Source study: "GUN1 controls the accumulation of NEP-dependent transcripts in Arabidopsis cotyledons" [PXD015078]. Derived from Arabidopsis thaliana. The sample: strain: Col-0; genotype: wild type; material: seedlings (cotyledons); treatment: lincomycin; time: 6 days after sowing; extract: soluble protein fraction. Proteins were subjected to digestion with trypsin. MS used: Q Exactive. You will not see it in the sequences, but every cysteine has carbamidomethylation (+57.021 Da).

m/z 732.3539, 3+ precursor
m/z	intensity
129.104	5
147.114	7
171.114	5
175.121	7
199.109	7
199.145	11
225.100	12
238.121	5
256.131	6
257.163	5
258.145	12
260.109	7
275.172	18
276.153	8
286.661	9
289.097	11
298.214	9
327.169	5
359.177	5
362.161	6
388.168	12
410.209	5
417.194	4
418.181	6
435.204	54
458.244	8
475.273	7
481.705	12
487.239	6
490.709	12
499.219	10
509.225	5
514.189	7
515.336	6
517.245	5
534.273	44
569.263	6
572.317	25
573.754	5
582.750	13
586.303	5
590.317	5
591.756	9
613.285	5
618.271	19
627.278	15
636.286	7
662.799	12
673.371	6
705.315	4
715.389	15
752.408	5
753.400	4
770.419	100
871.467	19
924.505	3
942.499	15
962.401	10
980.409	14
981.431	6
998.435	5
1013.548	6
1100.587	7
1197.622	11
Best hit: HSHHHSSSTPSAATPTPTAGAR
Confidence: 99%
Modifications: none; Precursor error: +6.1 ppm; Cleavages seen: 14 of 21; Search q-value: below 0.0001
Marked peaks:
770.419 y8
572.317 y6
871.467 y9
618.271 b5-H2O
627.278 b12++
942.499 y10
980.409 b9-H2O
582.750 b11-H2O++
490.709 b9-H2O++
662.799 b13++
225.100 b2
1197.622 y13
499.219 b4
591.756 b11++
286.661 y6++
458.244 y5-NH3
1100.587 y12
175.121 y1
636.286 b5
199.109 int(TP)
475.273 y5
1013.548 y11
362.161 b3
673.371 y7
256.131 int(PSA)
171.114 int(TP-CO)
327.169 int(PSAA)
752.408 y8-H2O
238.121 int(PSA-H2O)
998.435 b9
590.317 y13-H2O++
705.315 b6-H2O
753.400 y8-NH3
924.505 y10-H2O